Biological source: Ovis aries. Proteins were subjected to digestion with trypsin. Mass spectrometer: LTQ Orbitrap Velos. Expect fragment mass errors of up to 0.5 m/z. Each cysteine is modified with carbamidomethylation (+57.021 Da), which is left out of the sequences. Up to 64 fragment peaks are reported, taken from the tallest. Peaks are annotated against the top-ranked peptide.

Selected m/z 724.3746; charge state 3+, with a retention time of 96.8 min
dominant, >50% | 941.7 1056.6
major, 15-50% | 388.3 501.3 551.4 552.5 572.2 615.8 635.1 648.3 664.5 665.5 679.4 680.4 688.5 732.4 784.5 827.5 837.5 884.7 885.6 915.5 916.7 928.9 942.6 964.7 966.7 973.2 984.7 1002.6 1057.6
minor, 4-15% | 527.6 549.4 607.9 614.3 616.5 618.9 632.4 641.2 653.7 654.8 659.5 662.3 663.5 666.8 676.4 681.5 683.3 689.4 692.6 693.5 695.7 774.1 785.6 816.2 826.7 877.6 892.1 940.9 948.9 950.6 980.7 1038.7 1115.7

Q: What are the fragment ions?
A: 388.3 (y4+); 551.4 (y5+ +Y); 664.5 (y6+ +L); 827.5 (y7+ +Y); 884.7 (y8+ +G); 941.7 (y9+ +G); 1056.6 (y10+ +D); 784.5 (b8+); 915.5 (b9+ +M); 1002.6 (b10+ +S); 1115.7 (b11+ +L); 984.7 (b19++); 552.5 (y5+ 13C); 665.5 (y6+ 13C); 785.6 (b8+ 13C); 885.6 (y8+ 13C); 916.7 (b9+ 13C); 942.6 (y9+ 13C); 1057.6 (y10+ 13C)

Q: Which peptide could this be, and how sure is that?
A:
1. IVKGEADAMSLDGGYLYIAGK (0.99)